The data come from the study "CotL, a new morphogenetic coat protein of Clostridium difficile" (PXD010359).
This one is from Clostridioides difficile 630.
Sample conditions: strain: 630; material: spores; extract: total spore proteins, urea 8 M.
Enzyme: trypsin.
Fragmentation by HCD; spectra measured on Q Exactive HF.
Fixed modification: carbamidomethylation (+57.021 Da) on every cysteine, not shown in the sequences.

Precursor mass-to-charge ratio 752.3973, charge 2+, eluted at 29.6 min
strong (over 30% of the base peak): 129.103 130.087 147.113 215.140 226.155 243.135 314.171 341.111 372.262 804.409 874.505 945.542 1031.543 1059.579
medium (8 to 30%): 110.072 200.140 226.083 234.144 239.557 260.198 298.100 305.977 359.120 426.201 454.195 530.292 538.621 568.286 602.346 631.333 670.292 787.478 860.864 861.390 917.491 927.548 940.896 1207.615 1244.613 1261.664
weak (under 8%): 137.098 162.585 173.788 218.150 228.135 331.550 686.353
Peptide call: IEAMNASGNKEVIK [0.99]
PTMs: none
Precursor mass error: +2.5 ppm
Intensity explained: 51%
Protein's organism: Clostridioides difficile
Precursor neutral mass: 1502.780 Da
Residues whose order the peaks leave open: I1-E2, G8-V12
Assigned peaks: 129.103 (y_1-H2O), 130.087 (y_1-NH3), 147.113 (y_1), 215.140 (a_2), 243.135 (b_2), 260.198 (y_2), 314.171 (b_3), 530.292 (y_10++), 631.333 (y_12++), 787.478 (y_7), 874.505 (y_8), 945.542 (y_9), 1059.579 (y_10), 1244.613 (b_12), 1261.664 (y_12)
Probable second peptide in the scan: ENDINLSDTEPKK (2+), giving 359.120 (b_3), 372.262 (y_3), 804.409 (y_7), 1031.543 (y_9)